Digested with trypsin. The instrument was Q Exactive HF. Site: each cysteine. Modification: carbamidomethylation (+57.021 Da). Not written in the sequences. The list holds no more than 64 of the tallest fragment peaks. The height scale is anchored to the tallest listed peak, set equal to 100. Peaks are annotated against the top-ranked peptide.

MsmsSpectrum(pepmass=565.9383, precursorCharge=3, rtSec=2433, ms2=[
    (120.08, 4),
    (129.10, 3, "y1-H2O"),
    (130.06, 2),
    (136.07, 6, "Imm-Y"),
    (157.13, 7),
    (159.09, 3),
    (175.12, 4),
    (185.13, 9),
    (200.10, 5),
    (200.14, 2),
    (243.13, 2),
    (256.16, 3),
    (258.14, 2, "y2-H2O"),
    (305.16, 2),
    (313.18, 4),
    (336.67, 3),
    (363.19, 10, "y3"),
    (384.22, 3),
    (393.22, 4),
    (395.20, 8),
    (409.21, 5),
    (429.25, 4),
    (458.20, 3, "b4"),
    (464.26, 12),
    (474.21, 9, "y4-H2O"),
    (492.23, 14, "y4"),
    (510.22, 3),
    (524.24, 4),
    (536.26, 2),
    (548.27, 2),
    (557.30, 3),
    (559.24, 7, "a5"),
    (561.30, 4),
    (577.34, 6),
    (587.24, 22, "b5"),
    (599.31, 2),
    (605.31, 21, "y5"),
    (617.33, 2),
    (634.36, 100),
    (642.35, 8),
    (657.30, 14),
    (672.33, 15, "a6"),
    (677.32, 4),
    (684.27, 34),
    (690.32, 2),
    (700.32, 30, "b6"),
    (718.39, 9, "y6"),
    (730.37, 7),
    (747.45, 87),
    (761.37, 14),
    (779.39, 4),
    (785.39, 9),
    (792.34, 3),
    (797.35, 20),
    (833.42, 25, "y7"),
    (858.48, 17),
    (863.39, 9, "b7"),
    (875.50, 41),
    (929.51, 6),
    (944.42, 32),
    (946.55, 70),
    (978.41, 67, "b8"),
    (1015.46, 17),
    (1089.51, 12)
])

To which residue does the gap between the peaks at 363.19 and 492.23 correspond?
A difference of 129.04 is observed; it matches glutamate (E), residue mass 129.04.

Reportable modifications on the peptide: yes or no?
No modifications to list.

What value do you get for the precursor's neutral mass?
From (m/z − 1.00728) × 3 we get 1694.793 Da.

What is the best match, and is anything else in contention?
DADREIYDLIESEK
Confidence: 0.99
Likely interfering peptide: WWMDEYKFDGYR [z=3] - y1 175.12, y3 395.20, y4 510.22, y5 657.30, y6 785.39